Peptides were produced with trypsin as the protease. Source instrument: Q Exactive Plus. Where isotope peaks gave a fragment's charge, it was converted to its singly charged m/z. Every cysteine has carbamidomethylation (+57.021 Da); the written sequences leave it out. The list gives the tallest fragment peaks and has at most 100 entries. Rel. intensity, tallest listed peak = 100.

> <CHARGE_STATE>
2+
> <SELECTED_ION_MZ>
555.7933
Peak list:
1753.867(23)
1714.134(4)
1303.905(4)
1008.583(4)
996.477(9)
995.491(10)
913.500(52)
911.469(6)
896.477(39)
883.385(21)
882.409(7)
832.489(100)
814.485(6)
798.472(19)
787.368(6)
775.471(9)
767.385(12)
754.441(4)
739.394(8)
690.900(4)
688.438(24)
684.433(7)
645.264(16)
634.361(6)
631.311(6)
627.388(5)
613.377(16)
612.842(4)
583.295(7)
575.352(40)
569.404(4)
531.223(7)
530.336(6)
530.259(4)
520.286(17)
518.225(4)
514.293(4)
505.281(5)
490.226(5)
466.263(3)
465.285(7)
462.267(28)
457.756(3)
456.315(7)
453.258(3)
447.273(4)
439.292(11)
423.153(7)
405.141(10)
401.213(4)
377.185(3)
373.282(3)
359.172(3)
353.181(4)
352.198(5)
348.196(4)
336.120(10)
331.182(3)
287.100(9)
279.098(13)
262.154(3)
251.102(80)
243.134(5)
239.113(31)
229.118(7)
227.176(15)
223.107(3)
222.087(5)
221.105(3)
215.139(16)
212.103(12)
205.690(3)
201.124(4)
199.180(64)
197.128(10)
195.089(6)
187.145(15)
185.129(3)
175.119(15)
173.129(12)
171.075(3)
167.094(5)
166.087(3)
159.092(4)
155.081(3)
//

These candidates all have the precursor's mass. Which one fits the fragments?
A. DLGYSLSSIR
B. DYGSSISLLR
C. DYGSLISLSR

Answer: C
b and y ions matched: 4 for A, 7 for B and 10 for C.

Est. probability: 0.99
Labelled peaks: 832.489 (y8); 251.102 (a2); 575.352 (y5); 462.267 (y4); 688.438 (y6); 175.119 (y1); 279.098 (b2); 405.141 (b4-H2O); 336.120 (b3); 775.471 (y7); 423.153 (b4); 814.485 (y8-H2O); 631.311 (b6-H2O); 518.225 (b5-H2O); 262.154 (y2)